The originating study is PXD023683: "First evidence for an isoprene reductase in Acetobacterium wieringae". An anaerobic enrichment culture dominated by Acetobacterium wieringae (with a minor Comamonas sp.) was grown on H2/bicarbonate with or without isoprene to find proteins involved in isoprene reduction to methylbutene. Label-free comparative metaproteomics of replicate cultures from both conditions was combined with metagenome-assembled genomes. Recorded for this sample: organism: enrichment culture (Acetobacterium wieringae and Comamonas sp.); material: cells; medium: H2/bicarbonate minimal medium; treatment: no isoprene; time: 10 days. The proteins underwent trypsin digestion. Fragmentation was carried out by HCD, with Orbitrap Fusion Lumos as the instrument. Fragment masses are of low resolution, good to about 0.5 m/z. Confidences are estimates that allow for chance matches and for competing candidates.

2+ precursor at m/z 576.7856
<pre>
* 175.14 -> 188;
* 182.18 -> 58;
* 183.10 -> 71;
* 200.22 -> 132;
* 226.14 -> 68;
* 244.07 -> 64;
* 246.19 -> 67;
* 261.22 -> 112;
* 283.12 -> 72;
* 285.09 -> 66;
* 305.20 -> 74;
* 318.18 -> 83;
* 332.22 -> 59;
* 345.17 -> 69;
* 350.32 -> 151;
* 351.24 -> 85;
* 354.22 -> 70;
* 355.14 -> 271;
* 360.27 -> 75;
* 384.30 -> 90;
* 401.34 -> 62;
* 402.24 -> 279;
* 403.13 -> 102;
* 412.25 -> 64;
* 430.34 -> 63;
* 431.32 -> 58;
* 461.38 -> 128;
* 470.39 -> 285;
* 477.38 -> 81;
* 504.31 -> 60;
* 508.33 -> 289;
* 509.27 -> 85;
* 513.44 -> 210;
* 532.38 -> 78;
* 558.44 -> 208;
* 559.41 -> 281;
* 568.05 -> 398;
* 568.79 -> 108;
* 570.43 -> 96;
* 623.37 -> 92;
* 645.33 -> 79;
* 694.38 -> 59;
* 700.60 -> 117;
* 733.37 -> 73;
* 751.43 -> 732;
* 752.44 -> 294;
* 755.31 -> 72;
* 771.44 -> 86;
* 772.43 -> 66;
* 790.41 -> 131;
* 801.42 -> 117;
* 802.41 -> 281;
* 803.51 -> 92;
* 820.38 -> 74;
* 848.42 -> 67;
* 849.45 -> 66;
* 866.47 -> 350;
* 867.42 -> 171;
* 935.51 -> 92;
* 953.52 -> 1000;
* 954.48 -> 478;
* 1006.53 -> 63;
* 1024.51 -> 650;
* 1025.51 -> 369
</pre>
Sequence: KASN[Deamidated]GADYVAR
Chance of being right: 0.99
Runners-up: none found
Calculated mass: 1151.5571 Da
Precursor error: -0.4 ppm
Intensity explained: 63%
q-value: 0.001
Residues the ladder does not order: none
Peaks accounted for:
<pre>
* 175.14 -> 188 "y1+";
* 182.18 -> 58 "b2-H2O+";
* 183.10 -> 71 "b2-NH3+";
* 200.22 -> 132 "b2+";
* 226.14 -> 68 "none";
* 244.07 -> 64 "none";
* 246.19 -> 67 "y2+";
* 261.22 -> 112 "none";
* 283.12 -> 72 "none";
* 285.09 -> 66 "none";
* 305.20 -> 74 "none";
* 318.18 -> 83 "none";
* 332.22 -> 59 "none";
* 345.17 -> 69 "y3+";
* 350.32 -> 151 "none";
* 351.24 -> 85 "none";
* 354.22 -> 70 "none";
* 355.14 -> 271 "none";
* 360.27 -> 75 "none";
* 384.30 -> 90 "b4-H2O+";
* 401.34 -> 62 "none";
* 402.24 -> 279 "b4+";
* 403.13 -> 102 "b4+ iso1";
* 412.25 -> 64 "none";
* 430.34 -> 63 "none";
* 431.32 -> 58 "none";
* 461.38 -> 128 "none";
* 470.39 -> 285 "none";
* 477.38 -> 81 "y9++";
* 504.31 -> 60 "none";
* 508.33 -> 289 "y4+";
* 509.27 -> 85 "y4+ iso1";
* 513.44 -> 210 "none";
* 532.38 -> 78 "none";
* 558.44 -> 208 "none";
* 559.41 -> 281 "none";
* 568.05 -> 398 "p-H2O++";
* 568.79 -> 108 "none";
* 570.43 -> 96 "none";
* 623.37 -> 92 "y5+";
* 645.33 -> 79 "b7+";
* 694.38 -> 59 "y6+";
* 700.60 -> 117 "none";
* 733.37 -> 73 "y7-H2O+";
* 751.43 -> 732 "y7+";
* 752.44 -> 294 "y7+ iso1";
* 755.31 -> 72 "none";
* 771.44 -> 86 "none";
* 772.43 -> 66 "none";
* 790.41 -> 131 "b8-H2O+";
* 801.42 -> 117 "none";
* 802.41 -> 281 "none";
* 803.51 -> 92 "none";
* 820.38 -> 74 "none";
* 848.42 -> 67 "y8-H2O+";
* 849.45 -> 66 "none";
* 866.47 -> 350 "y8+";
* 867.42 -> 171 "y8+ iso1";
* 935.51 -> 92 "y9-H2O+";
* 953.52 -> 1000 "y9+";
* 954.48 -> 478 "y9+ iso1";
* 1006.53 -> 63 "y10-H2O+";
* 1024.51 -> 650 "y10+";
* 1025.51 -> 369 "y10+ iso1"
</pre>